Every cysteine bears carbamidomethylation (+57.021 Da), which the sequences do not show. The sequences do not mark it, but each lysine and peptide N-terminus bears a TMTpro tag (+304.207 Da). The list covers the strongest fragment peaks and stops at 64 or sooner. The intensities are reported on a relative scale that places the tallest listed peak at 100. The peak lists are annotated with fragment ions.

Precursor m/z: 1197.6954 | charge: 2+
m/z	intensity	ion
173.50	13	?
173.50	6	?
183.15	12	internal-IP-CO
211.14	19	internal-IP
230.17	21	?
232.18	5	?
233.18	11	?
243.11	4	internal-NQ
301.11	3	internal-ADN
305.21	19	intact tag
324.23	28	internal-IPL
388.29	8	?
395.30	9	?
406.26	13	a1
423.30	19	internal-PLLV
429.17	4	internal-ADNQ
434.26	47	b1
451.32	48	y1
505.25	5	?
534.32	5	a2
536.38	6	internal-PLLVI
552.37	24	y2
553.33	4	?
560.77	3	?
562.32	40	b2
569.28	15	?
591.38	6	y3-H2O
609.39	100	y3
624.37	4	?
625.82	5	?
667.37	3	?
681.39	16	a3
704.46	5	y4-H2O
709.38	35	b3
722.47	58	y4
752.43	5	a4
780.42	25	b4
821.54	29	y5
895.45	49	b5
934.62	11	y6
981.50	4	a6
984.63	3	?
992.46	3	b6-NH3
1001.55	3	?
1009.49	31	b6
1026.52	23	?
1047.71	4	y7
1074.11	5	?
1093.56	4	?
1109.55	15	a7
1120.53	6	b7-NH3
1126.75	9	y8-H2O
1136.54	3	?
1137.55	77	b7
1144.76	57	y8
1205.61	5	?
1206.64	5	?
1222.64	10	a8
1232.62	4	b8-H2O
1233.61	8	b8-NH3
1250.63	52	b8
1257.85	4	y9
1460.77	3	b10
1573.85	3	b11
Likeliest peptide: EQFADNQIPLLVIGTK
Posterior probability: 99%
Modifications: only the fixed ones
Monoisotopic mass: 2393.3815 Da
Precursor error: -2.2 ppm
Source protein: Rab-like protein 3 (Rabl3, A0A8I5ZPU0)
Position in protein: 133-148
Organism: Rattus norvegicus
Measured neutral mass: 2393.376 Da

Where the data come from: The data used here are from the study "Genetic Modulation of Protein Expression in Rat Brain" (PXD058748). Organism: Rattus norvegicus. Sample details: material: whole brain. Cleavage enzyme: trypsin. Acquisition: HCD on Orbitrap Fusion.